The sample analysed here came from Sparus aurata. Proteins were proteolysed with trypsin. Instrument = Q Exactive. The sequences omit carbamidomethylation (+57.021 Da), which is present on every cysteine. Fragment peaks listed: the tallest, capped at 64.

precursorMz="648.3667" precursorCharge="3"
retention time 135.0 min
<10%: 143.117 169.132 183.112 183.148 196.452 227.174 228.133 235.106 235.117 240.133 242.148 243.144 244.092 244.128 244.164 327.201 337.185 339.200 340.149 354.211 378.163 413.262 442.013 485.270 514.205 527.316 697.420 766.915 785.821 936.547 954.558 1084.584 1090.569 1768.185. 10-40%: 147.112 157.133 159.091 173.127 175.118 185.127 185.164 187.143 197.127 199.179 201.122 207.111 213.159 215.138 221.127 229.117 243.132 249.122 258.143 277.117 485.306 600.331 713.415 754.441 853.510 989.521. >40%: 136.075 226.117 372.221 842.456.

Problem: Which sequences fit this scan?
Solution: VLNKLEGVTFEIDLPQK (prob. 99%)

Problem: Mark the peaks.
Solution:
- 147.112: y1+
- 173.127: internal VT-CO
- 183.112: internal VT-H2O
- 185.164: a2+
- 201.122: internal VT
- 213.159: b2+
- 215.138: internal LE-CO
- 221.127: internal TF-CO
- 226.117: internal PQ
- 228.133: internal LN
- 229.117: internal ID
- 243.132: internal LE
- 243.144: internal NK
- 249.122: internal TF
- 258.143: y2-NH3+
- 277.117: internal FE
- 327.201: b3+
- 339.200: internal LPQ
- 354.211: y3-H2O+
- 372.221: y3+
- 378.163: internal TFE
- 485.270: internal NKLE
- 485.306: y4+
- 600.331: y5+
- 697.420: b6+
- 713.415: y6+
- 754.441: b7+
- 842.456: y7+
- 853.510: b8+
- 936.547: b9-H2O+
- 954.558: b9+
- 989.521: y8+
- 1090.569: y9+

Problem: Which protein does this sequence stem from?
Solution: Copper transport protein ATOX1 (atox1, A0A671UN65), residues 32 to 48.

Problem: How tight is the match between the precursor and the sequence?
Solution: Theoretical m/z 648.3665; mass error +0.4 ppm.

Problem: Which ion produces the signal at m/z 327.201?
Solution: The peak at m/z 327.201 is the ion b3+, which here means the first 3 residues (VLN), charge 1+.

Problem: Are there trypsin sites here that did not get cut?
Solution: 1 left uncut: after K4.